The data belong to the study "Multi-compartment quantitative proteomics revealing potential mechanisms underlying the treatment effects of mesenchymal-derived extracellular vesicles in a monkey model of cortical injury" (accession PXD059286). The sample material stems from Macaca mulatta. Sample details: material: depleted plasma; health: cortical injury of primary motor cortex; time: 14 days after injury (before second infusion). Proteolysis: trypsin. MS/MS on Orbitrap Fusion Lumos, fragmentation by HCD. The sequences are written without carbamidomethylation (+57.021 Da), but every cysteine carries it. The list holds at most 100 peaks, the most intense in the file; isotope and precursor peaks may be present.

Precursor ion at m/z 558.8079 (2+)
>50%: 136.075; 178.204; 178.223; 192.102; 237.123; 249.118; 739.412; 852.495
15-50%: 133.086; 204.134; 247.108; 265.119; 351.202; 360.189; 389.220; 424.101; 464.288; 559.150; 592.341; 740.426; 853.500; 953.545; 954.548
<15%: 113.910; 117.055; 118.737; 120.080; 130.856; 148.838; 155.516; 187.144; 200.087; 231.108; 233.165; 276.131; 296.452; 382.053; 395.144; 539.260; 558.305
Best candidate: YTLFQIFGK
ID confidence: 0.99
PTMs: none | Chemical formula: C56H81N11O13 | Calculated mass: 1115.6015 Da | Precursor mass error: -0.3 ppm | Backbone bonds with an ion: 7 of 8 | Protein: von Willebrand factor (VWF, A0A1D5R0L5) | Species: Macaca mulatta | Order not fixed by the main ion series: G8-K9
Peak labels: Imm-F 120.080, Imm-Y 136.075, y2 204.134, a2 237.123, b2-H2O 247.108, b2 265.119, y3 351.202, b3-H2O 360.189, LFQ internal 389.220, y4 464.288, y5 592.341, y6 739.412, y7 852.495, y7 M+1 853.500, y8 953.545, y8 M+1 954.548